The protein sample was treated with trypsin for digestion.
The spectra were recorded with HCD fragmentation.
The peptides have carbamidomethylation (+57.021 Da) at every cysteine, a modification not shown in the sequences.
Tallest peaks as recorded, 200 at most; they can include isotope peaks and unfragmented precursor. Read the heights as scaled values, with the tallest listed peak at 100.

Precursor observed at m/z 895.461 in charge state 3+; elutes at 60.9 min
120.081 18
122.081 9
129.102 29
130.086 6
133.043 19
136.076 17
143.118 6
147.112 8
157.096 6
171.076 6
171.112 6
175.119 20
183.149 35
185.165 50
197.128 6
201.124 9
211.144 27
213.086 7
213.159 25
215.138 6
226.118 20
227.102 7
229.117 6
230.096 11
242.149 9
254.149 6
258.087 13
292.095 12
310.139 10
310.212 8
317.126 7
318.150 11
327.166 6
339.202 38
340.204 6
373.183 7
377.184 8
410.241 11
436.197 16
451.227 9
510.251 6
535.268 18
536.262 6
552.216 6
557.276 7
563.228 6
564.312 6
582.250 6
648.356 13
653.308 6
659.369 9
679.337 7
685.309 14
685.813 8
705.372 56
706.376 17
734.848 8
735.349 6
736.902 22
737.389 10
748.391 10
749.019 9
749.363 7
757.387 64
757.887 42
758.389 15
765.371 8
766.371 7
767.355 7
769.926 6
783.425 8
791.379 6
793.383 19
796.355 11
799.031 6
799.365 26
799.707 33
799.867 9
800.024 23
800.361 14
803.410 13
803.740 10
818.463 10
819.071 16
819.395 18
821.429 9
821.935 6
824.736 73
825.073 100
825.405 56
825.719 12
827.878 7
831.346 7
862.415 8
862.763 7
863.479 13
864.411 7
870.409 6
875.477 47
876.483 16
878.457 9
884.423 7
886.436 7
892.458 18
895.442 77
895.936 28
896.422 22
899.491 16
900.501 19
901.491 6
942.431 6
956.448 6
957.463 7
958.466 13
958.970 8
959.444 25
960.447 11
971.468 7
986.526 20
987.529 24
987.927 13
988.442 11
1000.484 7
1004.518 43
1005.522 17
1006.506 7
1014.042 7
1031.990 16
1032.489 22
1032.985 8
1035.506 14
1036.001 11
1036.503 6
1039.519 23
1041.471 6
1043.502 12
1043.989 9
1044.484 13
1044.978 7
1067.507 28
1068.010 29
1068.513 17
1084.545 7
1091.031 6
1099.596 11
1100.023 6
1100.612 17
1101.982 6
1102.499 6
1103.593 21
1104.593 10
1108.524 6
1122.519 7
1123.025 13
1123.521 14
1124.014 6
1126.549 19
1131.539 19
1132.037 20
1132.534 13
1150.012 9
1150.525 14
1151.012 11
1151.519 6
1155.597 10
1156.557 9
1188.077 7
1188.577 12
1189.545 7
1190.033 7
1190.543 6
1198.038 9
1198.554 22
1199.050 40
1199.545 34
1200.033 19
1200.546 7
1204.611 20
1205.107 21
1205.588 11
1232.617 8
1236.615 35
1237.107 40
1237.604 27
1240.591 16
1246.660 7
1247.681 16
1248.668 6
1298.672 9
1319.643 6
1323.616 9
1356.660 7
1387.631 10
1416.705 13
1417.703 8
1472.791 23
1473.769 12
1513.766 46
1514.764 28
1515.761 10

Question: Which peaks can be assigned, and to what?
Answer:
| m/z | ion |
|---|---|
| 175.119 | y1 +R |
| 436.197 | y3 +TC |
| 535.268 | y4 +V |
| 648.356 | y5 +L |
| 705.372 | y6 +G |
| 818.463 | y7 +L |
| 875.477 | y8 +G |
| 1004.518 | y9 +E |
| 1103.593 | y10 +V |
| 1232.617 | y11 +E |
| 1416.705 | y13 +PS |
| 1513.766 | y14 +P |
| 757.387 | y14^2 |
| 821.429 | y15^2 +K |
| 878.457 | y16^2 +N |
| 958.466 | y17^2 +C |
| 1031.990 | y18^2 +M(ox) |
| 1067.507 | y19^2 +A |
| 1131.539 | y20^2 +Q |
| 1188.077 | y21^2 +L |
| 1236.615 | y22^2 +P |
| 824.736 | y22^3 |
| 213.159 | b2 +VL |
| 310.212 | b3 +P |
| 1043.502 | b9 |
| 1035.506 | y19-CH4SO^2 |
| 1123.025 | y20-NH3^2 |
| 1204.611 | y22-CH4SO^2 |
| 185.165 | a2 |
| 339.202 | int(PLQ) |
| 410.241 | int(PLQA) |
| 557.276 | int(PLQAM(ox)) |
| 133.043 | imm(C(cam)) |
| 340.204 | int(PLQ) iso1 |
| 706.376 | y6 iso1 |
| 757.887 | y14^2 iso1 |
| 758.389 | y14^2 iso2 |
| 821.935 | y15^2 iso1 |
| 825.073 | y22^3 iso1 |
| 825.405 | y22^3 iso2 |
| 876.483 | y8 iso1 |
| 958.970 | y17^2 iso1 |
| 1005.522 | y9 iso1 |
| 1032.489 | y18^2 iso1 |
| 1032.985 | y18^2 iso2 |
| 1036.001 | y19-CH4SO^2 iso1 |
| 1036.503 | y19-CH4SO^2 iso2 |
| 1068.010 | y19^2 iso1 |
| 1068.513 | y19^2 iso2 |
| 1104.593 | y10 iso1 |
| 1123.521 | y20-NH3^2 iso1 |
| 1124.014 | y20-NH3^2 iso2 |
| 1132.037 | y20^2 iso1 |
| 1132.534 | y20^2 iso2 |
| 1188.577 | y21^2 iso1 |
| 1205.107 | y22-CH4SO^2 iso1 |
| 1237.107 | y22^2 iso1 |
| 1237.604 | y22^2 iso2 |
| 1417.703 | y13 iso1 |
| 1514.764 | y14 iso1 |
| 1515.761 | y14 iso2 |

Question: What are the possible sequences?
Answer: VLPLQAM(ox)CNKPPSEVEGLGLVTCR (near certain)